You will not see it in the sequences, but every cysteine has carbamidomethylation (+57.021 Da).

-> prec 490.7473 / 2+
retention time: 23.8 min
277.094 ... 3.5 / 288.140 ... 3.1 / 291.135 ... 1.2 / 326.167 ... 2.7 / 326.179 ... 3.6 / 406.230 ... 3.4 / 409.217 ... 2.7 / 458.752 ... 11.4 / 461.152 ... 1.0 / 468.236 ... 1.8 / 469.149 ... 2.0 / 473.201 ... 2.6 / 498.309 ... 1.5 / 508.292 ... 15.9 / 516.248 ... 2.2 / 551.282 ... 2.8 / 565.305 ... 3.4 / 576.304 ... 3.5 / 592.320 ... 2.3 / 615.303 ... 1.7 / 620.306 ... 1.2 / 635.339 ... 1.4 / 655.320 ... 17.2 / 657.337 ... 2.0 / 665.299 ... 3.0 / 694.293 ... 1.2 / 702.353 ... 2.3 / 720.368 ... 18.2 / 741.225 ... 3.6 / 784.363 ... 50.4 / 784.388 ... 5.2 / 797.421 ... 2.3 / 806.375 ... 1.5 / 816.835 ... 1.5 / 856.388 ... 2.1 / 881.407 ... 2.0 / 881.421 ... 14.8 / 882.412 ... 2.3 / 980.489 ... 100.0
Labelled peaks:
  508.29 y4
  655.32 y5 +M[+15.9949]
  784.36 y6 +E
  326.17 b3 +[+26.0157]-VAE
  473.20 b4 +M[+15.9949]
  806.38 b7 +GYI
  720.37 y6-64
  980.49 precursor
Sequence: [+26.0157]-VAEM[+15.9949]GYIR (confidence 0.35)
Measured neutral mass: 979.480 Da

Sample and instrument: Sampled organism(s): Arabidopsis thaliana. Sample details: material: flower buds; genotype: pPCNA1-PCNA1-TagRFP expressing; treatment: pull-down with RFP-Trap; extract: formaldehyde cross-linked RFP-Trap immunoprecipitate. Proteolytic enzyme: trypsin. Measurements were performed with timsTOF Pro 2 as the instrument.